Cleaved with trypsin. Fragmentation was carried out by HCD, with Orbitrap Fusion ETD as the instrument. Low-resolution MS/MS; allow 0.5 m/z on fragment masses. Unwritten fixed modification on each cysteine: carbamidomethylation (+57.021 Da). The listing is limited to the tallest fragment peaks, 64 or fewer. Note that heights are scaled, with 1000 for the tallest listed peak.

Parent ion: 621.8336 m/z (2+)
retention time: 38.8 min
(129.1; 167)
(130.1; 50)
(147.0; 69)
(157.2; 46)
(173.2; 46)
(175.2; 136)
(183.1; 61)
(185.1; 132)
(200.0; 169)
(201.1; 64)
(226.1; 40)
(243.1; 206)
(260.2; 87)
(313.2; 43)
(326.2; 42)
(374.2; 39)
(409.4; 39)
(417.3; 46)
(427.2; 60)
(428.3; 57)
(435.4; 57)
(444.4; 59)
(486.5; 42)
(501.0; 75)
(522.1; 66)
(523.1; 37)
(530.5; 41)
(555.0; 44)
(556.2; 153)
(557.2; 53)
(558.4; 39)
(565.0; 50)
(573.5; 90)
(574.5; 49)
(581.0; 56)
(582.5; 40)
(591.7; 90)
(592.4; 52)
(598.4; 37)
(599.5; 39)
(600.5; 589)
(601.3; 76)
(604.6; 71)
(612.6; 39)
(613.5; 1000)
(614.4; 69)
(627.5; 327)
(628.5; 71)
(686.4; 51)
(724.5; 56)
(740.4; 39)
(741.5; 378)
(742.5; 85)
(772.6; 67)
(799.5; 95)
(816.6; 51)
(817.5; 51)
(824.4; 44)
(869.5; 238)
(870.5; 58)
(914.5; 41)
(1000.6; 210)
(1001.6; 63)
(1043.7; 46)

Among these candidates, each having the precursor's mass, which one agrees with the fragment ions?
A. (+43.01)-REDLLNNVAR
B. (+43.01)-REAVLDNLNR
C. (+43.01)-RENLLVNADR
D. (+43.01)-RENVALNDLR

Which one? A, (+43.01)-REDLLNNVAR.

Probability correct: 0.85
Fragment matches: 175.2 [y1], 573.5 [y5], 686.4 [y6], 799.5 [y7], 914.5 [y8], 200.0 [b1], 444.4 [b3], 157.2 [y1-H2O], 556.2 [y5-NH3], 427.2 [b3-NH3]